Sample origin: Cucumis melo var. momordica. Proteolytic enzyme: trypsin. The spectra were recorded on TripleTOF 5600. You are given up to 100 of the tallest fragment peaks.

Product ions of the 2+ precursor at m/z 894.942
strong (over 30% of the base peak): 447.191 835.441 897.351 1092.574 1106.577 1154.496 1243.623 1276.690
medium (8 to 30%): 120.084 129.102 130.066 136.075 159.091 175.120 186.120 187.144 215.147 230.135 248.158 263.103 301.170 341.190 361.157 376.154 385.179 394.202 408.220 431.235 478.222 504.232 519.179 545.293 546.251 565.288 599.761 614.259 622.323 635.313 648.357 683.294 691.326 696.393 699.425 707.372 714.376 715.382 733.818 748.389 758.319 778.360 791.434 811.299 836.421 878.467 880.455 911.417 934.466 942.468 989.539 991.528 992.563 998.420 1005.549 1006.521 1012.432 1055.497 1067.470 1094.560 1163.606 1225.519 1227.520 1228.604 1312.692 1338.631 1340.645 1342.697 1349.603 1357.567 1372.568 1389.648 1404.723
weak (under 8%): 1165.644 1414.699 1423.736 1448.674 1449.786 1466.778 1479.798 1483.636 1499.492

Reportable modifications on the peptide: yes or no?
Yes, the peptide carries acetylation on the N-terminus.

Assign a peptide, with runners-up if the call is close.
1) (ac)-AFDAVHDISSLLSSER (prob. 99%)

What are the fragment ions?
mz,ion
1243.623,y11
447.191,b4
1106.577,y10
622.323,y11^2
376.154,b3
878.467,y8
911.417,b8
1067.470,b10-H2O
791.434,y7
991.528,y9
546.251,b5
707.372,y13^2
478.222,y4
1342.697,y12
175.120,y1